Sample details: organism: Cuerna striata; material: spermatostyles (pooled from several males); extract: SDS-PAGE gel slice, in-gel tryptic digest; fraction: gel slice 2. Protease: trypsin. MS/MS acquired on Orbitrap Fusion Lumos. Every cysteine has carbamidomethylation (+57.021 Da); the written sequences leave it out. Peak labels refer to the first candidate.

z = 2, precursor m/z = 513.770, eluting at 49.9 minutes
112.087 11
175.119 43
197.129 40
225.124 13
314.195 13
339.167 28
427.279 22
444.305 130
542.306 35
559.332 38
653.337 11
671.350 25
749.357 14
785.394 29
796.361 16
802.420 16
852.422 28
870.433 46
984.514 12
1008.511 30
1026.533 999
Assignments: 112.087 (imm. R-NH3), 175.119 (y1), 197.129 (a2), 225.124 (b2), 314.195 (y2-NH3), 339.167 (b3), 427.279 (y3-NH3), 444.305 (y3), 542.306 (y4-NH3), 559.332 (y4), 671.350 (y5-NH3), 785.394 (y6-NH3), 802.420 (y6), 852.422 (b7), 1026.533 (p)
Best hit: [Gln->pyro-Glu]-QLNEDLRR
Conf.: very high, 99%
Modifications: cyclisation to pyroglutamate on the N-terminus
Calculated mass: 1025.5254 Da
Share of listed intensity explained: 92%
Bond coverage: 5 of 7
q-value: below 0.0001
Measured neutral mass: 1025.525 Da
Residues the ladder does not order: Q1-L2, L6-R7